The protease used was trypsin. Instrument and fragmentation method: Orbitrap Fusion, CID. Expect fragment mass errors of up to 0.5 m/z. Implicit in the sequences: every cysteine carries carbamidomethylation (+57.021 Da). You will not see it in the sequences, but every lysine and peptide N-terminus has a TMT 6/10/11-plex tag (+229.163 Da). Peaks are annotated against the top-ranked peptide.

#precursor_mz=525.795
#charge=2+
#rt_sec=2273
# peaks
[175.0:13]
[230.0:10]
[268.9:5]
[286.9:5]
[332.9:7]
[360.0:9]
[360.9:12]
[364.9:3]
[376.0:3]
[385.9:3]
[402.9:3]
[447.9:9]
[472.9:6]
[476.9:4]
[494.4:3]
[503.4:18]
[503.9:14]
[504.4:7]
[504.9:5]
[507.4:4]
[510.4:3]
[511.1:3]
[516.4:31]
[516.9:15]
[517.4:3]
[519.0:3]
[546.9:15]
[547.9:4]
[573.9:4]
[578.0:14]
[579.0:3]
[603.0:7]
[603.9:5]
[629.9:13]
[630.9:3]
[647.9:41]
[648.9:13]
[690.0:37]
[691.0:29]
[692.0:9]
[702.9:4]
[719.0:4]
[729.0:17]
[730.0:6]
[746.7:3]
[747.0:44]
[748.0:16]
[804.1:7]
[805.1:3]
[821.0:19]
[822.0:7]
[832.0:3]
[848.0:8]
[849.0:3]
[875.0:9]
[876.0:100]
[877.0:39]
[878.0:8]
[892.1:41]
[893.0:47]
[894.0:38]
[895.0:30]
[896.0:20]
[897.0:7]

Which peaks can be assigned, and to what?
y3 = 402.9, y4 = 503.9, y5 = 603.0, y6 = 690.0, b1 = 360.9, b2 = 447.9, b3 = 546.9, b4 = 647.9, b5 = 747.0, b6 = 876.0, y3-NH3 = 385.9, b4-H2O = 629.9, b5-H2O = 729.0, a1 = 332.9, a3 = 519.0, prec-H2O++ = 516.4, b3 13C = 547.9, b4-H2O 13C = 630.9, b4 13C = 648.9, b5-H2O 13C = 730.0, b5 13C = 748.0, b6 13C = 877.0

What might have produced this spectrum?
MSVTVER, probability 0.95